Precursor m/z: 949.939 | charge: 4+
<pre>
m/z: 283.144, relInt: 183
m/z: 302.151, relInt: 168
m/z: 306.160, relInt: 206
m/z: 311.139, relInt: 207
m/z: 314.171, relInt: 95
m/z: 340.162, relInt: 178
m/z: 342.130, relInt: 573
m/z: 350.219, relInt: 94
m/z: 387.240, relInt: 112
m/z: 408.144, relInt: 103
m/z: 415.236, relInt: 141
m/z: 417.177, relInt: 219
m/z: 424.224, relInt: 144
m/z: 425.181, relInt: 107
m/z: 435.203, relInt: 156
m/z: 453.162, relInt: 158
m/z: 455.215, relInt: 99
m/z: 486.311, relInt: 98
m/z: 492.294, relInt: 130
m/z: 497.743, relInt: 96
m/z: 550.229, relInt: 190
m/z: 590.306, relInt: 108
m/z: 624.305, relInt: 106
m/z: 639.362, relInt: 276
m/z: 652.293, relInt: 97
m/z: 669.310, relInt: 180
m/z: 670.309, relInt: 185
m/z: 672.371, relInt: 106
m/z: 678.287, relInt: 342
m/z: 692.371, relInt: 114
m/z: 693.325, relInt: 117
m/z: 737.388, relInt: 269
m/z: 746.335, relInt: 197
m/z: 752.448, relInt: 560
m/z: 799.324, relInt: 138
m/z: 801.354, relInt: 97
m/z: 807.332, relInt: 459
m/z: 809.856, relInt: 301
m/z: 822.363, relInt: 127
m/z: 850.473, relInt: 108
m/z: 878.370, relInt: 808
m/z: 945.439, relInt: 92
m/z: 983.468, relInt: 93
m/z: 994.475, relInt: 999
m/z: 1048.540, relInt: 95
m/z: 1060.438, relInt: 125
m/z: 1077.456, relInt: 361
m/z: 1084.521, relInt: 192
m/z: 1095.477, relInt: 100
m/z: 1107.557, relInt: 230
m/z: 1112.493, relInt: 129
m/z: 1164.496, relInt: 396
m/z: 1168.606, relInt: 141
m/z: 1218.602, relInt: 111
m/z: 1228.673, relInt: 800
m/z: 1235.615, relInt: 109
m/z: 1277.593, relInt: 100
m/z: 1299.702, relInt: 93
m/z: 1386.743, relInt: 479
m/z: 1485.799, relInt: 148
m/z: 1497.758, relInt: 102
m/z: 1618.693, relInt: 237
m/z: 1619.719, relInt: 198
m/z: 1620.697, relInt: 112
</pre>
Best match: YFLAELLSEPNQTENDALEPEDLSQAAEQDEMR via the M+1 peak
Probability correct: 85%
Formula: C161H247N41O63S | Calculated monoisotopic mass: 3794.7105 Da | Matched intensity: 43% | Bonds covered: 14 of 32 | Source protein: Somatostatin (SST, P61278) | Precursor neutral mass: 3795.727 Da (M+1 peak) | Order not shown by the fragments: Y1-F2, A4-E5, S8-E19, P20-L23, Q25-A26, M32-R33
Fragment matches: y7 878.37 | internal-PED 342.13 | y6 807.33 | y10 1164.50 | y9 1077.46 | y5 678.29 | y14++ 809.86 | b6 737.39 | y14 1618.69 | b2 311.14 | y2 306.16 | y4 550.23 | internal-PEDLSQ 670.31 | a2 283.14 | internal-PNQ 340.16 | y3 435.20 | b3 424.22 | y9-NH3 1060.44 | b7 850.47 | b5 624.31 | internal-PEDL 455.22 | internal-LAE 314.17 | b9-H2O 1048.54

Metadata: Material from Homo sapiens was analysed. The sample: material: colon mucosa biopsy; clinical group: rheumatoid arthritis, gastrointestinal healthy; method: label-free LC-MS/MS, Q Exactive Plus, positive DDA. Proteins were cut into peptides with trypsin. Fragmentation used: HCD.